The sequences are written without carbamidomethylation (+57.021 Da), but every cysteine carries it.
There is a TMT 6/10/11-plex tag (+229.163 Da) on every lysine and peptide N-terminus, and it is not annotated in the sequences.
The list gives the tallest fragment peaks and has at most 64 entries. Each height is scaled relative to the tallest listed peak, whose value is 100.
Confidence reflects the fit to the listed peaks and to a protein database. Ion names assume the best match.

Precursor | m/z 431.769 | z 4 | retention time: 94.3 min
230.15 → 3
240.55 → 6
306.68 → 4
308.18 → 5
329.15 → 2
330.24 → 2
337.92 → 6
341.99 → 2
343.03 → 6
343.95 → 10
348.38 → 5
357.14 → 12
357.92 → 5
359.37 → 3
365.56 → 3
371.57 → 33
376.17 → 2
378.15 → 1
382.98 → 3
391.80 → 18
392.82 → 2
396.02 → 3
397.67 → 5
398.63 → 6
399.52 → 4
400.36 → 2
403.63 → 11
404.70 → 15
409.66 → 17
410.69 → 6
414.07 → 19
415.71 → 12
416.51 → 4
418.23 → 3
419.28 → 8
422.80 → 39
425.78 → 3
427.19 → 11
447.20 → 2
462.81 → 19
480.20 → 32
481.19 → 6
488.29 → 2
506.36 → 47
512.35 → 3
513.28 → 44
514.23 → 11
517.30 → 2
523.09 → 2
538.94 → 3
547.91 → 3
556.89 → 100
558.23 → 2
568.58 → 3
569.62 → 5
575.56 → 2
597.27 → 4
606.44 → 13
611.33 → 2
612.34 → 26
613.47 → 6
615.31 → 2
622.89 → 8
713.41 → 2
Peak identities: y4 at 480.20, y5^2 +K at 419.28, y6^2 +S at 462.81, y7^2 +S at 506.36, y8^2 +T at 556.89, y8^3 at 371.57, y9^2 +V at 606.44, y9^3 at 404.70, b2 +LA at 414.07, b3 +V at 513.28, b4 +V at 612.34, b6-18^2 at 391.80, precursor-18^4 at 427.19, y4+i at 481.19, b3+i at 514.23, b4+i at 613.47
Candidates: {"LAVVTSSKPHAR": "99%"}
Chemical formula: C71[13C]8H136N20[15N]2O20 | Calculated mass: 1723.0510 Da | Intensity explained: 63% | Backbone bonds with an ion: 7 of 11 | Source protein: Aldehyde oxidase 3 (Aox3, Q5QE80) | Precursor neutral mass: 1723.047 Da | Peptide ends: one end was not made by the enzyme | Order taken from the database: L1-A2, P9-R12

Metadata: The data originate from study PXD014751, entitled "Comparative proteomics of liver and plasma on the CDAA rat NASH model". Organism(s): Rattus norvegicus. Sample conditions: strain: Han Wistar (RjHan:WI); time: 12 weeks on diet; diet: CDAA and CSAA animals mixed in one TMT plex. Peptides were generated by digestion with trypsin. Instrument: Orbitrap Fusion Lumos (fragmentation by CID). Fragment tolerance: 0.5 m/z.